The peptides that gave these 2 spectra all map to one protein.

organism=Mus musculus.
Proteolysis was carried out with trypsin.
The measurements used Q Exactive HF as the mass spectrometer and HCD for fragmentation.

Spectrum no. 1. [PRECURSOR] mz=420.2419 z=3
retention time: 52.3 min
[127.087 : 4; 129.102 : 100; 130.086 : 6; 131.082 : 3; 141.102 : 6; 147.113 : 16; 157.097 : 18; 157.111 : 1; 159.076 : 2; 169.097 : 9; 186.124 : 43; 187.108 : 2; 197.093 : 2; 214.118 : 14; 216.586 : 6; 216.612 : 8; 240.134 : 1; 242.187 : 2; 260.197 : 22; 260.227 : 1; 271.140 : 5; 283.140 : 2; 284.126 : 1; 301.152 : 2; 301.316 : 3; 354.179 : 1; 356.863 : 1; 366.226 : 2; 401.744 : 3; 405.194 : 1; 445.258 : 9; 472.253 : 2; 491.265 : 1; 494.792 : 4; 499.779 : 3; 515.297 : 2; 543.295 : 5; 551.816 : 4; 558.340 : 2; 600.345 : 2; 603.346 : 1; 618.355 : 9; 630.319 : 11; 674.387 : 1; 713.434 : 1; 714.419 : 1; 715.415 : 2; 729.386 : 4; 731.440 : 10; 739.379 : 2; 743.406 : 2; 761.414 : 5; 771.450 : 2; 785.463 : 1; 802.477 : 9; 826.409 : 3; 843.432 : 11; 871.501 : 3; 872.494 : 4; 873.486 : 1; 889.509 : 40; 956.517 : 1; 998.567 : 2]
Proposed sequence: GVNVSALSRDIK
ID confidence: 0.99
Interpreted peaks: 147.113 [y1 +K], 260.197 [y2 +I], 618.355 [y5 +SRD], 731.440 [y6 +L], 366.226 [y6++], 802.477 [y7 +A], 401.744 [y7++], 889.509 [y8 +S], 445.258 [y8++], 494.792 [y9++ +V], 551.816 [y10++ +N], 157.097 [b2 +GV], 271.140 [b3 +N], 130.086 [y1-NH3], 242.187 [y2-H2O], 600.345 [y5-H2O], 713.434 [y6-H2O], 714.419 [y6-NH3], 871.501 [y8-H2O], 129.102 [a2], 131.082 [SA-CO internal], 159.076 [SA internal], 169.097 [VS-H2O internal], 186.124 [VN-CO internal], 187.108 [VS internal], 214.118 [VN internal], 283.140 [NVS-H2O internal], 301.152 [NVS internal], 472.253 [LSRD internal]

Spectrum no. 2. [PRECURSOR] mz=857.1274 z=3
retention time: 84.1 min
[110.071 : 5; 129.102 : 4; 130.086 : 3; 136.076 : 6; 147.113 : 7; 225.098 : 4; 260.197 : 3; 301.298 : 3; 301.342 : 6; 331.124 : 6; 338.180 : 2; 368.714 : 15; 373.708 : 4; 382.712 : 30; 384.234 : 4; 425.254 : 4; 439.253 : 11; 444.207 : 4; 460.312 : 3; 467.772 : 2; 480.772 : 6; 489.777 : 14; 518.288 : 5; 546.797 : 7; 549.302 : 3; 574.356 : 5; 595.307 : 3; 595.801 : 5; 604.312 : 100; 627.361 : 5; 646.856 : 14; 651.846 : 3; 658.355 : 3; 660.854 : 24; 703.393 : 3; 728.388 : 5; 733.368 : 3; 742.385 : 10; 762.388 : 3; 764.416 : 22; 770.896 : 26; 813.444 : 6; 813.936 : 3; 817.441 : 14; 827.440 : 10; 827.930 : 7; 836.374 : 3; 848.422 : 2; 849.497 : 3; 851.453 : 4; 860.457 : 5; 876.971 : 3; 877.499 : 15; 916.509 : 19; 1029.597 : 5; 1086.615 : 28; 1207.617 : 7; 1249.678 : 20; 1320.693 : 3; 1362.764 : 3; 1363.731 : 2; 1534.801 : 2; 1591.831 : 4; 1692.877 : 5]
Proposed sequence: NLRVGSHITGGDIYGIVNENSLIK
ID confidence: 0.99
Interpreted peaks: 147.113 [y1 +K], 260.197 [y2 +I], 460.312 [y4 +SL], 574.356 [y5 +N], 703.393 [y6 +E], 817.441 [y7 +N], 916.509 [y8 +V], 1029.597 [y9 +I], 1086.615 [y10 +G], 1249.678 [y11 +Y], 1362.764 [y12 +I], 1534.801 [y14 +GD], 1591.831 [y15 +G], 1692.877 [y16 +T], 384.234 [b3 +NLR], 627.361 [b6 +VGS], 764.416 [b7 +H], 382.712 [b7++], 877.499 [b8 +I], 439.253 [b8++], 489.777 [b9++ +T], 518.288 [b10++ +G], 546.797 [b11++ +G], 1207.617 [b12 +D], 604.312 [b12++], 1320.693 [b13 +I], 660.854 [b13++], 742.385 [b14++ +Y], 770.896 [b15++ +G], 827.440 [b16++ +I], 876.971 [b17++ +V], 129.102 [y1-H2O], 130.086 [y1-NH3], 373.708 [b7-H2O++], 480.772 [b9-H2O++], 595.307 [b12-H2O++], 595.801 [b12-NH3++], 651.846 [b13-H2O++], 762.388 [b15-NH3++], 851.453 [precursor-NH3+++], 225.098 [SH internal], 331.124 [ENS internal], 338.180 [SHI internal], 444.207 [ENSL internal], 110.071 [immonium H], 136.076 [immonium Y]

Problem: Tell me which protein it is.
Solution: V-type proton ATPase catalytic subunit A (Atp6v1a, P50516).

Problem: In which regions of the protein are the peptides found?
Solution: GVNVSALSRDIK (121-132), NLRVGSHITGGDIYGIVNENSLIK (140-163).

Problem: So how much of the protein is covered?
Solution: Covered: 36 of 617 residues = 6%.